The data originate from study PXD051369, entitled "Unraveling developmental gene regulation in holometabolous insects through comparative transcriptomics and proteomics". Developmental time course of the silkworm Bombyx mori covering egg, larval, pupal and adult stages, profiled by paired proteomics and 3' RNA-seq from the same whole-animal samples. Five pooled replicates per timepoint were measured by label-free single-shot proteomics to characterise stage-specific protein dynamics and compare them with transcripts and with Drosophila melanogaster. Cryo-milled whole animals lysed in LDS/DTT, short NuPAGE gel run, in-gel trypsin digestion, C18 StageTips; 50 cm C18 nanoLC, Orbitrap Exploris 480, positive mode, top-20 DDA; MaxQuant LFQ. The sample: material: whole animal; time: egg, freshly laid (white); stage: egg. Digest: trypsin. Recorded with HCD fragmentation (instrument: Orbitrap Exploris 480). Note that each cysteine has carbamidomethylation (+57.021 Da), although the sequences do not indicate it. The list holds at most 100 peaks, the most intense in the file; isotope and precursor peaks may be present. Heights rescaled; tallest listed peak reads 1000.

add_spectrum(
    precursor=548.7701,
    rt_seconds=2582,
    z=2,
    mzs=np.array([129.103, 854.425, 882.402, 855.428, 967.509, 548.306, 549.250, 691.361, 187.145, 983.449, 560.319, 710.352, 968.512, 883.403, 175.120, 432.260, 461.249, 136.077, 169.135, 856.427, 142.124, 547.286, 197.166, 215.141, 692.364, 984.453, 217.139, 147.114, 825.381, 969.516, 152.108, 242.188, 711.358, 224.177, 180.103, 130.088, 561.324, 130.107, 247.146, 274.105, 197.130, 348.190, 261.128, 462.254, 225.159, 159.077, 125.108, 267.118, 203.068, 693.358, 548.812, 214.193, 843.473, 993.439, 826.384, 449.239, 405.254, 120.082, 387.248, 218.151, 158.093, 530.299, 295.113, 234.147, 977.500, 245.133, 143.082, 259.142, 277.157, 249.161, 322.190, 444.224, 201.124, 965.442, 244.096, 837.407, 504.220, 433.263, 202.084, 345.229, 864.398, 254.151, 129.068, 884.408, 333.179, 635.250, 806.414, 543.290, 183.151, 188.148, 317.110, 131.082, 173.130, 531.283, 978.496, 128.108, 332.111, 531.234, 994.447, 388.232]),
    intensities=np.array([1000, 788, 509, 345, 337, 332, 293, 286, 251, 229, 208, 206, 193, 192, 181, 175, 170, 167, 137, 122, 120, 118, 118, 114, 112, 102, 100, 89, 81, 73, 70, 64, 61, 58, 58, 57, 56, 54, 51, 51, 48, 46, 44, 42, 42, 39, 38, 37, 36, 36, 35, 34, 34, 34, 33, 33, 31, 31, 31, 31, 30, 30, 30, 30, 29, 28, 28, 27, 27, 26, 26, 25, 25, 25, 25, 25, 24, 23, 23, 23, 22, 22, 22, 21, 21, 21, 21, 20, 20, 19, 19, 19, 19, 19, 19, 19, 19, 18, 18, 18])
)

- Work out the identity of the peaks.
  y1 (175.120) | y3 (345.229) | y4 (432.260) | y6 (710.352) | y7 (825.381) | y8 (882.402) | y9 (983.449) | b2 (215.141) | y1-NH3 (158.093) | y8-H2O (864.398) | y9-H2O (965.442) | b2-H2O (197.130) | b3-H2O (254.151) | a2 (187.145) | TGD internal (274.105) | imm. Y (136.077) | a2+i (188.148) | y4+i (433.263) | y6+i (711.358) | y7+i (826.384) | y8+i (883.403) | y8+2i (884.408) | y9+i (984.453)

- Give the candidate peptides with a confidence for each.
  LTGDYDSAVR
Assignment confidence: 99%

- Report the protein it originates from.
  Low molecular mass lipoprotein PBMHPC-21 (P09337), residues 42 to 51; the same sequence is also encoded elsewhere (other genes: 7).